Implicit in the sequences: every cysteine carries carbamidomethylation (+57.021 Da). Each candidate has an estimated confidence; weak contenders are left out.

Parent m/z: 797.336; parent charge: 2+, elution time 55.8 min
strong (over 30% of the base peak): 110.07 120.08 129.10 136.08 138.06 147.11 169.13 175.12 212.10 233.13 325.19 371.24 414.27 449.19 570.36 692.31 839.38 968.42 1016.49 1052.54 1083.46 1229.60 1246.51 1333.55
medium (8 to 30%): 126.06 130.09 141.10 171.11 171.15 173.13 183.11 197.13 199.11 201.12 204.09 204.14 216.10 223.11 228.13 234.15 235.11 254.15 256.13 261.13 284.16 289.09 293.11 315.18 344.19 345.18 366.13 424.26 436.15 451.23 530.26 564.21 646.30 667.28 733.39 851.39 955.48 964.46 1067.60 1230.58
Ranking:
  M[+15.9949]ISYDEFKDNCR, high, 99%
Mods: oxidation on M1 | Elemental formula: C66H100N18O24S2 | Explained intensity: 38% | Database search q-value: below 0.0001 | Protein: Putative cytochrome C oxidase polypeptide vib (C4Q820) | Position in protein: 1-12 | Species: Schistosoma mansoni | Observed mass: 1592.657 Da | Order not fixed by the main ion series: M1-I2, N10-C11
Matched peaks:
ion	m/z
F immonium	120.08
Y immonium	136.08
y1	175.12
b2-CH4SO	197.13
a2	233.13
b2	261.13
b3-CH4SO	284.16
internal SYD	366.13
y3	449.19
y4	564.21
y10 2+	667.28
y5	692.31
y6	839.38
y7	968.42
y8	1083.46
y9	1246.51
y10	1333.55

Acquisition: In terms of species, the sample is from Schistosoma mansoni. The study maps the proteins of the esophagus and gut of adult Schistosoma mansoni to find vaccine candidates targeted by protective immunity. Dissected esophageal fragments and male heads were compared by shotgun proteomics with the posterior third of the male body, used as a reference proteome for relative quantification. Sample conditions: material: male head; time: adult, 45 days after mouse infection; sex: male. Protein cleavage by trypsin.